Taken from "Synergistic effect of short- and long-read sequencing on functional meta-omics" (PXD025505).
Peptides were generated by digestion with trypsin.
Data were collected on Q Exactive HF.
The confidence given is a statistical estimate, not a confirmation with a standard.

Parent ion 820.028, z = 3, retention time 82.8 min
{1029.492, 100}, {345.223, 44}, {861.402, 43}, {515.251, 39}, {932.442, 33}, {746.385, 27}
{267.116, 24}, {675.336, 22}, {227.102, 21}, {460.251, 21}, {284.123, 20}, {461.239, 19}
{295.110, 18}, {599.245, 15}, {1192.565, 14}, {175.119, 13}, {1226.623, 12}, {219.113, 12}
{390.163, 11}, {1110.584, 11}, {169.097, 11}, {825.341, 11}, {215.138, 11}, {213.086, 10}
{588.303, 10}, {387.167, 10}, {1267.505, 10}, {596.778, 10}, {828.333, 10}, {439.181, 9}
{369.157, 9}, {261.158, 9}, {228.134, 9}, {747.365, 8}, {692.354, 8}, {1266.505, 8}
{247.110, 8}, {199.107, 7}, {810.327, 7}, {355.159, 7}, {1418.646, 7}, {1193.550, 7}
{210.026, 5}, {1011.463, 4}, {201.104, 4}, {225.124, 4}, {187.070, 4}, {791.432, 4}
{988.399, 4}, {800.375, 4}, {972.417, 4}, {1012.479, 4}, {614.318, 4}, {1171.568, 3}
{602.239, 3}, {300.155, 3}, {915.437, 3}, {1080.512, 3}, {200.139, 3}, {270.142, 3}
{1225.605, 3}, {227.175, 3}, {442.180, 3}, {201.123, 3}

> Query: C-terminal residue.
R, that is, arginine.

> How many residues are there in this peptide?
22 amino acid residues.

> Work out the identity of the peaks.
175.119 y_1 | 345.223 y_3 | 460.251 y_4 | 588.303 y_5 | 675.336 y_6 | 746.385 y_7 | 861.402 y_8 | 932.442 y_9 | 1029.492 y_10 | 515.251 y_10 2+ | 1192.565 y_11 | 596.778 y_11 2+ | 1418.646 y_13 | 295.110 b_2 | 442.180 b_3 | 828.333 b_7 | 1266.505 b_11 | 1012.479 y_10-NH3 | 810.327 b_7-H2O | 267.116 a_2 | 169.097 internal-PA | 187.070 internal-AD | 199.107 internal-TP | 213.086 internal-PD | 227.102 internal-PE | 284.123 internal-PAD | 355.159 internal-PADA | 387.167 internal-PMGT | 390.163 internal-PEY | 439.181 internal-PDPE | 599.245 internal-PMGTPD | 1267.505 b_11 isotope

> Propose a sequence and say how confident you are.
- YMFPMGTPDPEYPADASQN(+0.98)GIR: 99%

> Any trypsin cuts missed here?
None were missed.